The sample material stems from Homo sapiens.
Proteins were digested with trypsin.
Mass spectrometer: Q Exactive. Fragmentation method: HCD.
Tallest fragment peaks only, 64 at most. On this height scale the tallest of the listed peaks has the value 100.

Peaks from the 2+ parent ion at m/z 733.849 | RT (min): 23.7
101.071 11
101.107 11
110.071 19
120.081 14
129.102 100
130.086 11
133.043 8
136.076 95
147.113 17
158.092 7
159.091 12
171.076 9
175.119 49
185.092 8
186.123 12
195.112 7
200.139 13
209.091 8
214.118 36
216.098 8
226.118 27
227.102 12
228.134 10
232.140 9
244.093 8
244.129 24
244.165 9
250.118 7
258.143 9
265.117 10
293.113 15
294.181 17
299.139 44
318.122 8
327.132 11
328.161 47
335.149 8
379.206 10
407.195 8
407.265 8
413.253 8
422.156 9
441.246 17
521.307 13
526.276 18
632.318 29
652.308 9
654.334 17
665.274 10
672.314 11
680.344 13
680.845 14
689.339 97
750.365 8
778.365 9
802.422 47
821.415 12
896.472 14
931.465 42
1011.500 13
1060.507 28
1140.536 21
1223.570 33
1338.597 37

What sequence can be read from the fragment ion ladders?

The 2+ precursor ion, m/z 733.849, has neutral mass 1465.683 Da.

From a start of water plus a proton (19.018), the y ions read from the C-terminal end:
y1 175.119: +156.101 = R
y2 335.149: +160.030 = C(+57.02)
y(n) 632.318: +297.169 = a gap that this step does not resolve
y(n) 689.339: +57.021 = G
y(n) 802.422: +113.083 = L/I
y(n) 931.465: +129.043 = E
y(n) 1060.507: +129.042 = E
y(n) 1223.570: +163.063 = Y
y(n) 1338.597: +115.027 = D
Going from the last y ion to the whole peptide (MH+): 128.09 = K

b series read N-terminus first; origin at a proton (1.007):
b2 244.129: +243.122 = possibly D + K, or R + S (order not shown)
b3 407.195: +163.066 = Y
b5 665.274: +258.079 = perhaps E + E
b6 778.365: +113.091 = L/I

These singly charged ions give only part of the sequence: KDYEELG[gap 297.169]C[Carbamidomethyl]R. Any L could be I.

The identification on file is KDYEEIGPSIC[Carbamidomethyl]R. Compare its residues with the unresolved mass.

297.169 Da is PSI, whose residues add up to 297.169.
The whole peptide comes to 1465.687 Da, against 1465.683 measured.

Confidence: 0.99
Annotation:
689.339: y6
136.076: imm Y
175.119: y1
802.422: y7
931.465: y8
1338.597: y11
1223.570: y10
632.318: y5
1060.507: y9
226.118: b2-H2O
244.129: b2
293.113: internal YE
227.102: b2-NH3
101.107: a1
672.314: y6-NH3
665.274: b5
265.117: internal YE-CO
422.156: internal YEE
778.365: b6
407.195: b3
750.365: a6
318.122: y2-NH3
335.149: y2
133.043: imm C(cam)
185.092: internal PS
158.092: y1-NH3